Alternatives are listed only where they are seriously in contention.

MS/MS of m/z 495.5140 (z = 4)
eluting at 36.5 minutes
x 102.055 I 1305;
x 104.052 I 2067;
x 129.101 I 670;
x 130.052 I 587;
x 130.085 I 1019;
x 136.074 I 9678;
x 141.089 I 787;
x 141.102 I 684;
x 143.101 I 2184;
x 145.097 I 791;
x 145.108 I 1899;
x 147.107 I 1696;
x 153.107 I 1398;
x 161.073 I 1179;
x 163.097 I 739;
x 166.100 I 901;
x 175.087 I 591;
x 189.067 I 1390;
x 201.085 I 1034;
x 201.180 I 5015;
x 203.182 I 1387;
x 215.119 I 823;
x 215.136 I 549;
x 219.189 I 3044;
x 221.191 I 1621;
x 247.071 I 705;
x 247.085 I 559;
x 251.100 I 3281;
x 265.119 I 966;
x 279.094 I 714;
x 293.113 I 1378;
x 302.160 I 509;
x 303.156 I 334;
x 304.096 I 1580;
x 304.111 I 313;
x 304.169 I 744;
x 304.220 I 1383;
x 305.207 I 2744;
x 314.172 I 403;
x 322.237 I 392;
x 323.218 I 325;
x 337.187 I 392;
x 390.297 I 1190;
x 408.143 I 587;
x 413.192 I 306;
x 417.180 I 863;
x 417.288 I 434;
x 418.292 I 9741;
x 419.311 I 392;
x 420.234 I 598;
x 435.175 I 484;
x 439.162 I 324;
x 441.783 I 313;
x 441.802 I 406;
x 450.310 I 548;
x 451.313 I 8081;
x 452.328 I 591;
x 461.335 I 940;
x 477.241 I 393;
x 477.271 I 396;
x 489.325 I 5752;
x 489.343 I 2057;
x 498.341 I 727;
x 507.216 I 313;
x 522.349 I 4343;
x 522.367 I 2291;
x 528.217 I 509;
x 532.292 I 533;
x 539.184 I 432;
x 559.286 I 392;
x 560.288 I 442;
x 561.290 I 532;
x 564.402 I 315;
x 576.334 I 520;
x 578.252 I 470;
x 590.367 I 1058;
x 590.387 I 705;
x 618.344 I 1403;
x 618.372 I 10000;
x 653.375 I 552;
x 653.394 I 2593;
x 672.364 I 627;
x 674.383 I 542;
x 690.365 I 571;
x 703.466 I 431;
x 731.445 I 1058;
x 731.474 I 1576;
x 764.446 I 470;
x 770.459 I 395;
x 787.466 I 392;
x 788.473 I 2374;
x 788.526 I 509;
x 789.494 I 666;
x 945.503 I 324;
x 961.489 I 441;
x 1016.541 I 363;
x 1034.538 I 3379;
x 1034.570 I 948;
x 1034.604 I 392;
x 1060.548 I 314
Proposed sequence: [+304.2054]-LAELGMDYEMAK[+304.2054] - 99%
Theoretical neutral mass: 1978.0365 Da | Precursor error: -4.8 ppm | Organism: Thermococcus eurythermalis | Observed mass: 1978.027 Da
Ions assigned: 102.055 [immonium E], 104.052 [immonium M], 136.074 [immonium Y], 161.073 [int. GM-CO], 189.067 [int. GM], 201.085 [int. AE], 247.071 [int. MD], 251.100 [int. DY-CO], 279.094 [int. DY], 305.207 [whole tag], 390.297 [a1], 418.292 [b1], 451.313 [y1], 461.335 [a2], 489.325 [b2], 522.349 [y2], 590.387 [a3], 618.372 [b3], 653.394 [y3], 731.445 [b4], 770.459 [b5-H2O], 788.473 [b5], 945.503 [y5], 1016.541 [b7-H2O], 1034.538 [b7]

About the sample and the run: Sample species: Thermococcus eurythermalis. Quantitative proteomics of the hyperthermophilic, piezophilic archaeon Thermococcus eurythermalis A501 under extreme stresses, here high hydrostatic pressure. Cells grown at 40 MPa (at 85°C and 95°C) were compared with the optimal condition (85°C, pH 7, 2.3% NaCl, 10 MPa), using quadruplicate cultures and 8-plex iTRAQ labelling. Conditions of this sample: strain: A501; material: cells; medium: Thermococcales rich medium; genome: CP008887-CP008888. The peptides result from digestion with trypsin. The mass spectrometer was TripleTOF 5600.